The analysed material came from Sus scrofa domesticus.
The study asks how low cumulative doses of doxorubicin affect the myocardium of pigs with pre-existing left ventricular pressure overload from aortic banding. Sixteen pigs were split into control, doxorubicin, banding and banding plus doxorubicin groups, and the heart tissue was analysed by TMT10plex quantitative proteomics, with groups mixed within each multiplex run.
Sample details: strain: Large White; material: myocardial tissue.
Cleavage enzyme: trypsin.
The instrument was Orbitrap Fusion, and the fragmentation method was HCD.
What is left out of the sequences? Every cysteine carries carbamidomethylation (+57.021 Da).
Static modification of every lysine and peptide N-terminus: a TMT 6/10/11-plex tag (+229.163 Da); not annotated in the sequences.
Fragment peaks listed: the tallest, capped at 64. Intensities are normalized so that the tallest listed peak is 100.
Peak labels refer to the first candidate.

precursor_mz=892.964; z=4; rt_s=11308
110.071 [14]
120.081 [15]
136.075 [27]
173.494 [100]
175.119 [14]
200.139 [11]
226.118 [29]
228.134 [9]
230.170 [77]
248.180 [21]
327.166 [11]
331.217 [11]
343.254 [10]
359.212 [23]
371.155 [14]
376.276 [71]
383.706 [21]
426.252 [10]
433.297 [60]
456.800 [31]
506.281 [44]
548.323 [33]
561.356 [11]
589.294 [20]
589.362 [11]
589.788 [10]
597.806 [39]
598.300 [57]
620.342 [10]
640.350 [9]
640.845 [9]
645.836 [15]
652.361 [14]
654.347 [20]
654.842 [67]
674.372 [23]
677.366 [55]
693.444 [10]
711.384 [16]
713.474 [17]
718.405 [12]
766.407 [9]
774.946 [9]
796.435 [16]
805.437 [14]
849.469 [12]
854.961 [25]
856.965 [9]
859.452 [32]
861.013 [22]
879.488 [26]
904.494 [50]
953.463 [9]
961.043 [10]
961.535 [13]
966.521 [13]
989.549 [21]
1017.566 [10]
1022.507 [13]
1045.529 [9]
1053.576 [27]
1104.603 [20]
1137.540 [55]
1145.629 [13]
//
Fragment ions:
  376.28 y(1) +K
  620.34 y(3) +ED
  589.36 y(6)²⁺ +LSK
  718.41 y(8)²⁺ +EE
  774.95 y(9)²⁺ +I
  854.96 y(10)²⁺ +C
  904.49 y(11)²⁺ +V
  961.04 y(12)²⁺ +L
  989.55 y(13)²⁺ +G
  1053.58 y(15)²⁺ +GA
  359.21 b(1) +E
  506.28 b(2) +F
  674.37 b(4) +PA
  859.45 b(6) +GQ
  1022.51 b(7) +Y
  1137.54 b(8) +D
  331.22 a(1)
  226.12 internal PAG
  327.17 internal PQT
  120.08 imm(F)
  136.08 imm(Y)
  230.17 tag ion
Proposed sequence: EFPAGQYDPQTGAGLVCIEELSKEDK (prob. 0.99)
Modified residues: only the fixed ones; Elemental formula: C149[13C]12H253N34[15N]3O51S; Theoretical neutral mass: 3567.8376 Da; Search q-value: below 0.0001